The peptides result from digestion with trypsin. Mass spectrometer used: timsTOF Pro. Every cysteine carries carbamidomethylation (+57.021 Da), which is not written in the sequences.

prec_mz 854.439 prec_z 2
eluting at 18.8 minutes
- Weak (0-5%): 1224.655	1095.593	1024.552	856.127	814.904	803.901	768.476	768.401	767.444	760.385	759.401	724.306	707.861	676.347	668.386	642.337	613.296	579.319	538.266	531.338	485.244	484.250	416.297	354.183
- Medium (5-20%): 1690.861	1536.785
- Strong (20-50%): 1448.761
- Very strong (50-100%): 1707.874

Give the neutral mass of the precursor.
The calculation (m/z − 1.00728) × 2 returns 1706.863 Da.

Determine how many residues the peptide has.
Its length is 15 residues.

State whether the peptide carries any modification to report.
Negative.

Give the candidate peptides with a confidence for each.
{"TASPQQAQEVHDKLR": "99%"}

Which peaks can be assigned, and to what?
y3+ at 416.297; b5+ at 485.244; b6+ at 613.296; y5+ at 668.386; y11++ at 676.347; y13-H2O++ at 759.401; y6+ at 767.444; y13++ at 768.401; y8+ at 1024.552; y9+ at 1095.593; y12+ at 1448.761; parent+ at 1707.874

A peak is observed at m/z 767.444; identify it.
The peak at m/z 767.444 is assigned to y6+, which represents the last 6 residues (VHDKLR), charge 1+.